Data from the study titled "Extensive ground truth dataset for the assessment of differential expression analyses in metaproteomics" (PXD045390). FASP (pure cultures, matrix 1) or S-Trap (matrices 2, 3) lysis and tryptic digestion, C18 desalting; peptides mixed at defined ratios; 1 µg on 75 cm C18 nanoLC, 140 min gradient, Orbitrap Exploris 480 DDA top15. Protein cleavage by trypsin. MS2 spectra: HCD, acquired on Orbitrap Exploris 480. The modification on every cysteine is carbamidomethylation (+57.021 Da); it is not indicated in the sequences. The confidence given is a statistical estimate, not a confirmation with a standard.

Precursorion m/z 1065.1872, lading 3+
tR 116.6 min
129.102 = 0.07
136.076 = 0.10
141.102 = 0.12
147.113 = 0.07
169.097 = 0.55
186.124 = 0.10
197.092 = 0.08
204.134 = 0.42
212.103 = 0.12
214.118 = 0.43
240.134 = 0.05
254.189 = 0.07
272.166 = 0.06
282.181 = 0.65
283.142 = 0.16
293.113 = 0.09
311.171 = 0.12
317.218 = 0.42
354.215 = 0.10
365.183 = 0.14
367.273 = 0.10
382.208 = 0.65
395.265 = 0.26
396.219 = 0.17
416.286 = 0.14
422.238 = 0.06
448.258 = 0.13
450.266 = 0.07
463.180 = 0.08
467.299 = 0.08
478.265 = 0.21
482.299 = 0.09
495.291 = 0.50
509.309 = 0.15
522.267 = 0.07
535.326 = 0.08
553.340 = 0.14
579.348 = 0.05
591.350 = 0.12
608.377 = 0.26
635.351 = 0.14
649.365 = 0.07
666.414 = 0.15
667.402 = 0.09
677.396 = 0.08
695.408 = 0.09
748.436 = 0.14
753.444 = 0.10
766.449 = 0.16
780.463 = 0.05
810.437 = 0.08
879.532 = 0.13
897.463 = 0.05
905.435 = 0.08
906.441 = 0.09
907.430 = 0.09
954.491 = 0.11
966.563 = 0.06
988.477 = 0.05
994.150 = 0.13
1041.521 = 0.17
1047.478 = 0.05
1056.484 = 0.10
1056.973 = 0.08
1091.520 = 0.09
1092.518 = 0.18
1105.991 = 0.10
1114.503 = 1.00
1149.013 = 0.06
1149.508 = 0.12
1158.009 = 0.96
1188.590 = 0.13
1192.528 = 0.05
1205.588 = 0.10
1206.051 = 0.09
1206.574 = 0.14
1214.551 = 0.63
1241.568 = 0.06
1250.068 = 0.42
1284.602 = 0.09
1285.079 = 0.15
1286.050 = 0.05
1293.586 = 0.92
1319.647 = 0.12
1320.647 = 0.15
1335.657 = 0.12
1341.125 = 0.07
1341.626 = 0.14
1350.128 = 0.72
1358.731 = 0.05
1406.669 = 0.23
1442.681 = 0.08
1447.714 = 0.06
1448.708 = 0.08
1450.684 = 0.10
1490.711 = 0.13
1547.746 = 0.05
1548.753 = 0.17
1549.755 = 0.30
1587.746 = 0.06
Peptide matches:
1. VNPAILSALSPNADENHDFFSGSGSSYVIGK: almost certain, 99%
Modified residues: none; Mass error: +1.1 ppm; Share of listed intensity explained: 78%; Bond coverage: 23 of 30; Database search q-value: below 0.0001; Precursor neutral mass: 3192.540 Da
Peak identities: 147.113 -> y1; 204.134 -> y2; 317.218 -> y3; 416.286 -> y4; 579.348 -> y5; 810.437 -> y8; 897.463 -> y9; 954.491 -> y10; 1041.521 -> y11; 1188.590 -> y12; 1335.657 -> y13; 1450.684 -> y14; 1587.746 -> y15; 1114.503 -> y21^2; 1158.009 -> y22^2; 1214.551 -> y23^2; 1250.068 -> y24^2; 1293.586 -> y25^2; 1350.128 -> y26^2; 1406.669 -> y27^2; 1490.711 -> y29^2; 994.150 -> y29^3; 1547.746 -> y30^2; 214.118 -> b2; 311.171 -> b3; 382.208 -> b4; 495.291 -> b5; 608.377 -> b6; 695.408 -> b7; 766.449 -> b8; 879.532 -> b9; 966.563 -> b10; 129.102 -> y1-H2O; 649.365 -> y6-NH3; 1056.973 -> y20-H2O^2; 1105.991 -> y21-NH3^2; 1149.013 -> y22-H2O^2; 1149.508 -> y22-NH3^2; 1206.051 -> y23-NH3^2; 1241.568 -> y24-NH3^2; 1284.602 -> y25-H2O^2; 1285.079 -> y25-NH3^2; 1341.125 -> y26-H2O^2; 1341.626 -> y26-NH3^2; 197.092 -> b2-NH3; 365.183 -> b4-NH3; 478.265 -> b5-NH3; 591.350 -> b6-NH3; 677.396 -> b7-H2O; 748.436 -> b8-H2O; 186.124 -> a2; 354.215 -> a4; 467.299 -> a5; 141.102 -> PA-CO internal; 169.097 -> PA internal; 212.103 -> NP internal; 282.181 -> PAI internal; 283.142 -> NPA internal; 395.265 -> PAIL internal; 482.299 -> PAILS internal; 136.076 -> Imm-Y